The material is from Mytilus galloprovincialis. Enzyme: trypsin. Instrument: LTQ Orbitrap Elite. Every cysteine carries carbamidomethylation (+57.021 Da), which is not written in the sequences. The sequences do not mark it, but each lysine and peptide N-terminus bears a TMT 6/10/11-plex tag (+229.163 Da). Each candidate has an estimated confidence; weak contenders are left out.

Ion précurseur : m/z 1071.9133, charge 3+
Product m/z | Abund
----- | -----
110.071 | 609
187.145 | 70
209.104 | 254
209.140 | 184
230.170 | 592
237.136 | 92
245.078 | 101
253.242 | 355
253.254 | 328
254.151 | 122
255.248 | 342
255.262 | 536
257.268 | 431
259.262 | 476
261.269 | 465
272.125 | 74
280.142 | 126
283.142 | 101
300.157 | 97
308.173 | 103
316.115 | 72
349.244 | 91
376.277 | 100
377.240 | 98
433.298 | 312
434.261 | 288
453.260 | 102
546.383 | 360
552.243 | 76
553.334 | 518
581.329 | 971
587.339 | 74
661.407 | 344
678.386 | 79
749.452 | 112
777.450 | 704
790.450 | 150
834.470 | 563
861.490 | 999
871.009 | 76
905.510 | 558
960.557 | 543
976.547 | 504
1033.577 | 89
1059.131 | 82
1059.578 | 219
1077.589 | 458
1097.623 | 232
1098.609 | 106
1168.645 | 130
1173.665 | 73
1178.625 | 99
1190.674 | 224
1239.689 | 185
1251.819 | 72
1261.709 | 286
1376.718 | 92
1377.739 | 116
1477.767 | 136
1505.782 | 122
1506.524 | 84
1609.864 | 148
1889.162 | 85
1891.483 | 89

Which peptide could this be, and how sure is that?
FGFPVGAATLADEVGVDVAAHVAEDLGK (99%)

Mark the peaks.
110.071: imm H, 209.104: int AH, 209.140: int HV-CO, 230.170: intact tag, 237.136: int HV, 245.078: int DE, 254.151: int PVG, 272.125: int GVD, 280.142: int AAH, 300.157: int LAD, 308.173: int AHV, 316.115: int ADE, 349.244: a1, 376.277: y1, 377.240: b1, 433.298: y2, 434.261: b2, 546.383: y3, 553.334: a3, 581.329: b3, 661.407: y4, 678.386: b4, 749.452: a5, 777.450: b5, 790.450: y5, 834.470: b6, 861.490: y6, 905.510: b7, 960.557: y7, 976.547: b8, 1059.578: b9-H2O, 1077.589: b9, 1097.623: y8, 1168.645: y9, 1190.674: b10, 1239.689: y10, 1261.709: b11, 1505.782: b13, 1609.864: y14